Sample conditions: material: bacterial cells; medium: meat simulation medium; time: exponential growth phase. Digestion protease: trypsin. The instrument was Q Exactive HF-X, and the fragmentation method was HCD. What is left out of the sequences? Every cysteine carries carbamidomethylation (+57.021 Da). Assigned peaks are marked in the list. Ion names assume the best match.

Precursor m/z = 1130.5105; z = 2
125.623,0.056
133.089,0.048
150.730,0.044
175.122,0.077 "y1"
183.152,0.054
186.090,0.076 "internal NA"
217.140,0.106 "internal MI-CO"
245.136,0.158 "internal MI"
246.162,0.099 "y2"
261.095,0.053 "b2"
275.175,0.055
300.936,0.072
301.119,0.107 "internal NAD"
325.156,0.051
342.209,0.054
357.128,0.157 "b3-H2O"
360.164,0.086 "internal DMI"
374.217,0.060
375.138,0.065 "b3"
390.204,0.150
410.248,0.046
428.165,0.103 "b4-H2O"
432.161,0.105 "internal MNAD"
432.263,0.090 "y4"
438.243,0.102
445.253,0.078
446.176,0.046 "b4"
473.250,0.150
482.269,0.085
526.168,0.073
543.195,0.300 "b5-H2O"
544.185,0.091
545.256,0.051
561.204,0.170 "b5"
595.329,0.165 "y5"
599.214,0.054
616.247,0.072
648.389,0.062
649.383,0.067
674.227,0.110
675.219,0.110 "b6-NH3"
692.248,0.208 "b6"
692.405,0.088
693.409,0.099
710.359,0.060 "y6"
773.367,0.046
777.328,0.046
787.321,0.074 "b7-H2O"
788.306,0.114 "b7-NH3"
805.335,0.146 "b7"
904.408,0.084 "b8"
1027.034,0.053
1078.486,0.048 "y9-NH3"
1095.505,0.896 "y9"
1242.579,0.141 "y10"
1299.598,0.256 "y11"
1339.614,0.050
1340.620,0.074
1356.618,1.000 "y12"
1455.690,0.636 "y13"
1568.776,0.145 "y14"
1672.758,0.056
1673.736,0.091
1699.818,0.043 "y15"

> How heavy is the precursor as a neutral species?
By the relation M = (m/z − 1.00728) × 2, M is 2259.006 Da.

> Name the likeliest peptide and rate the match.
1) EMNADMIVGGFPCQDYSVAR (confidence 0.99)

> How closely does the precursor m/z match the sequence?
The m/z calculates to 1130.4952, so the error is +13.5 ppm.